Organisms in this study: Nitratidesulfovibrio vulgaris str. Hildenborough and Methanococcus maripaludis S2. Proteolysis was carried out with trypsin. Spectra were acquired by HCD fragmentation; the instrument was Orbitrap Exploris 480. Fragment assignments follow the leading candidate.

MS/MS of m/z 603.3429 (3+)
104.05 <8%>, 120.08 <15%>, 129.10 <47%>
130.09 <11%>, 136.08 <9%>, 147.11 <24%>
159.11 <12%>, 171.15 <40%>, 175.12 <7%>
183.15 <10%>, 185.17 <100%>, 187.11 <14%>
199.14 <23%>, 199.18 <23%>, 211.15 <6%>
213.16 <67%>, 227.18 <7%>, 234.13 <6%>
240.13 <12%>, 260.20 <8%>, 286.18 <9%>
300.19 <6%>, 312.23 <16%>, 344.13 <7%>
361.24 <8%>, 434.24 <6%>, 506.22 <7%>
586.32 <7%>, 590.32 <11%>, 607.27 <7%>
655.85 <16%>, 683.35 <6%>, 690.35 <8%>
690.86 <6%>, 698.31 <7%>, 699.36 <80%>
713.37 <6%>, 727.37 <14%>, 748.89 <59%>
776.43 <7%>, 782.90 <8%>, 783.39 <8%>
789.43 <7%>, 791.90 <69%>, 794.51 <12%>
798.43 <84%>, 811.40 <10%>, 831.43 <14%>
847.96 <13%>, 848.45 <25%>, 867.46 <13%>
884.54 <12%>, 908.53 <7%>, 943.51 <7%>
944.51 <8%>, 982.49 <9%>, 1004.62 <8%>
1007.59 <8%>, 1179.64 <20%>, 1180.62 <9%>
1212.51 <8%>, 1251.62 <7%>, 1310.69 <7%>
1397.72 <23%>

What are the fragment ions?
147.11 y1
260.20 y2
361.24 y3
908.53 y7
1007.59 y8
1179.64 y10
590.32 y10^2+
1310.69 y11
655.85 y11^2+
1397.72 y12
699.36 y12^2+
748.89 y13^2+
798.43 y14^2+
847.96 y15^2+
213.16 b2
312.23 b3
129.10 y1-18
130.09 y1-17
690.35 y12-18^2+
789.43 y14-18^2+
185.17 a2
159.11 int. VS-28
171.15 int. VV-28
187.11 int. VS
199.14 int. VV
286.18 int. VVS
104.05 imm. M
136.08 imm. Y

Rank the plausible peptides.
IVVVSMGDVVRYETLK
Match confidence: 99%

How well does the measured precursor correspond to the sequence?
The computed m/z is 603.3377; the error is therefore +8.6 ppm.

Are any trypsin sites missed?
1 (after R11).

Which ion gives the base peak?
That's a2 at m/z 185.17, in other words the first 2 residues (IV), charge 1+, minus CO.